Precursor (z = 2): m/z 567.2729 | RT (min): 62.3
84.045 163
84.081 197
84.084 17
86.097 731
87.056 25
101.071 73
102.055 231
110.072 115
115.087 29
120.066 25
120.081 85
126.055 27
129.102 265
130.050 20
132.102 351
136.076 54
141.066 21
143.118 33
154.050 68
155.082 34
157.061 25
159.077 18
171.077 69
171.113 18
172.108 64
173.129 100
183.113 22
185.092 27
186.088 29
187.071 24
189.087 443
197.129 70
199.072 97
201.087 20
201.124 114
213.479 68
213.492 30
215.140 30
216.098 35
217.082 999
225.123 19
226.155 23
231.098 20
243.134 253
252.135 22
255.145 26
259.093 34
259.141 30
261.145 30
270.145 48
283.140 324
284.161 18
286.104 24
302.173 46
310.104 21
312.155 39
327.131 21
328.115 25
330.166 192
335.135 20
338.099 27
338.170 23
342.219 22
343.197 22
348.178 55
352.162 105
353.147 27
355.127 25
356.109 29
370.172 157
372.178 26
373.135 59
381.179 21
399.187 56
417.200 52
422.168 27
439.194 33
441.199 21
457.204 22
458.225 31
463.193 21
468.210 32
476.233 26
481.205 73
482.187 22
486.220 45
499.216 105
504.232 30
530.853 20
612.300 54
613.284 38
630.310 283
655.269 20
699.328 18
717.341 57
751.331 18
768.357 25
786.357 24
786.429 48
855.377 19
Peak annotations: y1 +L at 132.102, y2 +E at 261.145, y3 +S at 348.178, y4 +Q at 476.233, y6 +PG at 630.310, y7 +S at 717.341, b2 +SE at 217.082, b3 +L at 330.166, b4 +S at 417.200, b5 +S at 504.232, b8 +PGQ at 786.357, y2-H2O at 243.134, y4-H2O at 458.225, y6-H2O at 612.300, y6-NH3 at 613.284, y7-H2O at 699.328, b2-H2O at 199.072, b3-H2O at 312.155, b4-H2O at 399.187, b5-H2O at 486.220, b8-H2O at 768.357, b9-H2O at 855.377, a2 at 189.087, a3 at 302.173, internal-PG at 155.082, internal-LS-CO at 173.129, internal-LS-H2O at 183.113, internal-SP at 185.092, internal-GQ at 186.088, internal-LS at 201.124, internal-QS at 216.098, internal-PGQ at 283.140, internal-SPGQ at 370.172, internal-PGQSE at 499.216, imm E-H2O at 84.045, imm L/I at 86.097, imm Q at 101.071, imm E at 102.055
Ranked matches:
  SELSSPGQSEL, 99%
Modifications: none; Cleavages seen: 8 of 10; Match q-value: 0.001; Measured neutral mass: 1132.531 Da

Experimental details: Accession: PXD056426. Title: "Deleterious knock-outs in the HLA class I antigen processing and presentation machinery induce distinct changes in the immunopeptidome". Origin (species): Homo sapiens. Sample details: strain: HAP1; material: cultured cells; extract: HLA class I immunopeptides (W6/32 immunoprecipitation). The spectra come from peptides that were not subjected to protease digestion. Fragmentation by HCD; spectra measured on Q Exactive HF.